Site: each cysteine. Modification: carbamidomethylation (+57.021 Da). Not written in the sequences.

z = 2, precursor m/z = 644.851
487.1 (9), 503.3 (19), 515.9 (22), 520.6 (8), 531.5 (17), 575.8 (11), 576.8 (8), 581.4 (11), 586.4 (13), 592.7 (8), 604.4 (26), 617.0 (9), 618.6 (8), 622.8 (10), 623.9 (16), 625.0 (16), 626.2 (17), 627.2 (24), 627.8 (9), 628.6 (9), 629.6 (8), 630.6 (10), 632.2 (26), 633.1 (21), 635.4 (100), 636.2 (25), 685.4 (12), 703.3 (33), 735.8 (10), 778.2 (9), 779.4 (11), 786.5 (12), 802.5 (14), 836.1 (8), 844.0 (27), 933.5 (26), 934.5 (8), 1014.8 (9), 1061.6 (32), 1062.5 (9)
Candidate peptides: {"NIQMVVTDIQK": "99%"}
Molecular formula: C55H97N15O18S; Theoretical neutral mass: 1287.6857 Da; Backbone bonds with an ion: 6 of 10; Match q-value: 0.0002; Source protein: F-ATPase gamma subunit (KP509_04G095200, A0A8T2UZC2); Protein positions: 168-178; Species: Ceratopteris richardii; Observed mass: 1287.687 Da
Annotated peaks:
487.1 9 b4
503.3 19 y4
515.9 22 ?
520.6 8 ?
531.5 17 y9(2+)
575.8 11 ?
576.8 8 ?
581.4 11 ?
586.4 13 b5
592.7 8 ?
604.4 26 y5
617.0 9 ?
618.6 8 ?
622.8 10 ?
623.9 16 ?
625.0 16 ?
626.2 17 ?
627.2 24 ?
627.8 9 ?
628.6 9 ?
629.6 8 ?
630.6 10 ?
632.2 26 ?
633.1 21 ?
635.4 100 p-H2O(2+)
636.2 25 ?
685.4 12 b6
703.3 33 y6
735.8 10 ?
778.2 9 ?
779.4 11 ?
786.5 12 b7
802.5 14 y7
836.1 8 ?
844.0 27 ?
933.5 26 y8
934.5 8 y8 isotope
1014.8 9 ?
1061.6 32 y9
1062.5 9 y9 isotope

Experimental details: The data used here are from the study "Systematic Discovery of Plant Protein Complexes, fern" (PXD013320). Sampled organism(s): Ceratopteris richardii. Conditions of this sample: run type: fraction series; material: frond extract; extract: native extract, size exclusion chromatography. Protein cleavage by trypsin. Note that the instrument was Orbitrap Fusion. MS2 resolution: low (0.5 m/z tolerance).